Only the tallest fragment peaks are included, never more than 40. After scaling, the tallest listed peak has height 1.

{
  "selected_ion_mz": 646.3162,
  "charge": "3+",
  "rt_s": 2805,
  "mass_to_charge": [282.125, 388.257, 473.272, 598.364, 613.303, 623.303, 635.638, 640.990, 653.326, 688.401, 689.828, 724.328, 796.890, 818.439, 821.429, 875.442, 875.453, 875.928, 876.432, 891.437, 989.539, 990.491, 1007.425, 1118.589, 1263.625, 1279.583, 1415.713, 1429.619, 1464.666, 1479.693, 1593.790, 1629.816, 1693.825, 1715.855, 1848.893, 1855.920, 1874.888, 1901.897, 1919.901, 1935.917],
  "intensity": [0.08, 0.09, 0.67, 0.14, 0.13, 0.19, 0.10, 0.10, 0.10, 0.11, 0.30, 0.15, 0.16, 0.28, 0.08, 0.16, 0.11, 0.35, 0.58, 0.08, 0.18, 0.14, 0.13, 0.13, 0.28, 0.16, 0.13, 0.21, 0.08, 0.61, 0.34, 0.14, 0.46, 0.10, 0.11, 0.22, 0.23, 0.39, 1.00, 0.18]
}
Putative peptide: WGTLTDC[Propionamide]VVM[Oxidation]RDPQTK
P(correct): 99%
Precursor error: +4.4 ppm; From protein: Heterogeneous nuclear ribonucleoprotein A3 (HNRNPA3, P51991)
Annotation: 473.272 is y4, 623.303 is y10-18(2+), 689.828 is y11(2+), 724.328 is b12-17(2+), 796.890 is y13(2+), 875.928 is y15(2+), 876.432 is y15(2+) 13C, 891.437 is y7, 1263.625 is y10, 1464.666 is b12, 1479.693 is y12, 1693.825 is y14

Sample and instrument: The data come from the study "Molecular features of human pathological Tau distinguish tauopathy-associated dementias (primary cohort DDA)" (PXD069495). The biological material was derived from Homo sapiens. Sample conditions: material: cerebral cortex; clinical group: Alzheimer disease; extract: sarkosyl-insoluble fraction. The digesting enzyme was trypsin. MS/MS acquired on timsTOF Pro.